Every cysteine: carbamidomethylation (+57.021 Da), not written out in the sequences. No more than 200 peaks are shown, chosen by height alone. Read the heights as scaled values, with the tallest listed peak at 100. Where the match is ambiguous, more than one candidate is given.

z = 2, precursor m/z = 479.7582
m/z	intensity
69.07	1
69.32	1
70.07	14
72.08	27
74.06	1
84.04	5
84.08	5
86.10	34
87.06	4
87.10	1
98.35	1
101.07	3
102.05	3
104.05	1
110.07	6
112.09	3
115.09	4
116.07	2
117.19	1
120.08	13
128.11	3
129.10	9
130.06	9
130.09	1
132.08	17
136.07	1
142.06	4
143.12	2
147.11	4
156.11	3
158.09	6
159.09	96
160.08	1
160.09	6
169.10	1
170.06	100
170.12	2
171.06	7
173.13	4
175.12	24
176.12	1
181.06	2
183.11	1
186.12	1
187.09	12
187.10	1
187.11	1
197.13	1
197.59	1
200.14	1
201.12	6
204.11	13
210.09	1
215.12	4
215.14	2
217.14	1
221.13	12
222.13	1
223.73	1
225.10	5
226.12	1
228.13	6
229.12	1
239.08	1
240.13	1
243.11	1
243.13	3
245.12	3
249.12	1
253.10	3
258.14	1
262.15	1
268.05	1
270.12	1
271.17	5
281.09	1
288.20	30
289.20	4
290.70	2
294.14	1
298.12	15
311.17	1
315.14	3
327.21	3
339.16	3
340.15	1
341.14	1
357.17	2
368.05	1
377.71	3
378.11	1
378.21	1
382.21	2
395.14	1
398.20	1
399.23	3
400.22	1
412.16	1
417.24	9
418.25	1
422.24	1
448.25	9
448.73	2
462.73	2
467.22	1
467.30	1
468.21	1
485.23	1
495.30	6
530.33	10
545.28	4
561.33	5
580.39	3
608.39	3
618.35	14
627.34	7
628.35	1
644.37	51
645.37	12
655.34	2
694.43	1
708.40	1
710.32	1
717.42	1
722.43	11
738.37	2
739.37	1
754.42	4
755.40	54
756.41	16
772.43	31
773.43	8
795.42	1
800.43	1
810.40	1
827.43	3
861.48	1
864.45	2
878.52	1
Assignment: WQNLELR
Certainty: firm, 99%
Mods: none | Formula: C43H67N13O12 | Calculated mass: 957.5032 Da | Precursor mass error: -1.4 ppm | Intensity explained: 53% | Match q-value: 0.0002
Fragment matches: 84.04 [imm E-18]; 86.10 [imm L/I]; 87.06 [imm N]; 87.10 [imm L/I isotope]; 101.07 [imm Q]; 102.05 [imm E]; 112.09 [imm R-17]; 158.09 [y1-17]; 159.09 [imm W]; 160.09 [imm W isotope]; 175.12 [y1]; 176.12 [y1 isotope]; 200.14 [int NL-28]; 215.14 [int LE-28]; 228.13 [int NL]; 243.11 [int QN]; 243.13 [int LE]; 271.17 [y2-17]; 288.20 [y2]; 289.20 [y2 isotope]; 298.12 [b2-17]; 315.14 [b2]; 339.16 [int NLE-18]; 357.17 [int NLE]; 377.71 [y6-18(2+)]; 378.21 [y6-18(2+) isotope]; 399.23 [y3-18]; 400.22 [y3-17]; 412.16 [b3-17]; 417.24 [y3]; 418.25 [y3 isotope]; 485.23 [int QNLE]; 530.33 [y4]; 627.34 [y5-17]; 628.35 [y5-17 isotope]; 644.37 [y5]; 645.37 [y5 isotope]; 754.42 [y6-18]; 755.40 [y6-17]; 756.41 [y6-17 isotope]; 772.43 [y6]; 773.43 [y6 isotope]

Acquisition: The sample is from Mytilus edulis. The sample: material: digestive gland mitochondria; extract: phosphoprotein enrichment; treatment: normoxic control. Enzyme: trypsin. Spectrometer: Q Exactive.